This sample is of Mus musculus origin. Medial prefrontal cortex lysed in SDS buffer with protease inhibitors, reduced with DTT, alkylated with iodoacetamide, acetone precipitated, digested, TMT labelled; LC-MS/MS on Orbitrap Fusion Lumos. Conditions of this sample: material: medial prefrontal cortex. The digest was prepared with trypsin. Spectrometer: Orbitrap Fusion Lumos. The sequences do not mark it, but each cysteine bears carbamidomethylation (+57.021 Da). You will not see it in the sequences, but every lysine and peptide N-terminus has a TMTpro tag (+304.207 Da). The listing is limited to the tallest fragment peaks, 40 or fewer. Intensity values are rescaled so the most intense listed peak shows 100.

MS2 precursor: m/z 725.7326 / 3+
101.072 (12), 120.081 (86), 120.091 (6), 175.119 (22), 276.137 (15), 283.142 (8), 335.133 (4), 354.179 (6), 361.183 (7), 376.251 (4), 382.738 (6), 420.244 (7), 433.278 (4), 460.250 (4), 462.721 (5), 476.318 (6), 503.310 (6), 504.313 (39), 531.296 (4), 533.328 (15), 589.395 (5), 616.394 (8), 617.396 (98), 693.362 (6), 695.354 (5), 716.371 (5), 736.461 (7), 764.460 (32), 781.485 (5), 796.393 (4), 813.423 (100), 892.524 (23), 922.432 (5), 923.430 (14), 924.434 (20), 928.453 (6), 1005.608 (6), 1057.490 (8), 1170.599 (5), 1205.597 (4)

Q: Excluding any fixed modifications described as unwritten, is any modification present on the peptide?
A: No, there is none to report.

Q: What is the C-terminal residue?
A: Arginine, symbol R.

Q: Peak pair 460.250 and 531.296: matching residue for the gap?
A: A gap of 71.046 fits alanine (A), residue mass 71.037.

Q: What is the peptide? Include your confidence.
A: AGALFQLLEDPGQAVADR - 0.99

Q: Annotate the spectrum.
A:
* 175.119 = y1 +R
* 361.183 = y3 +AD
* 460.250 = y4 +V
* 531.296 = y5 +A
* 716.371 = y7 +GQ
* 813.423 = y8 +P
* 928.453 = y9 +D
* 1057.490 = y10 +E
* 376.251 = b1 +A
* 433.278 = b2 +G
* 504.313 = b3 +A
* 617.396 = b4 +L
* 764.460 = b5 +F
* 892.524 = b6 +Q
* 1005.608 = b7 +L
* 796.393 = y8-NH3
* 476.318 = a3
* 276.137 = int FQ
* 283.142 = int PGQ
* 354.179 = int PGQA
* 101.072 = immonium Q
* 120.081 = immonium F

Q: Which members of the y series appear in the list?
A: y1, y3, y4, y5, y7, y8, y9 and y10.

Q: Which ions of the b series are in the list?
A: b1, b2, b3, b4, b5, b6 and b7.

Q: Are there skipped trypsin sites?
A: Count: 0.

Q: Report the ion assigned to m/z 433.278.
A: Ion: b2. m/z: 433.278. Corresponds to the first 2 residues (AG), charge 1+.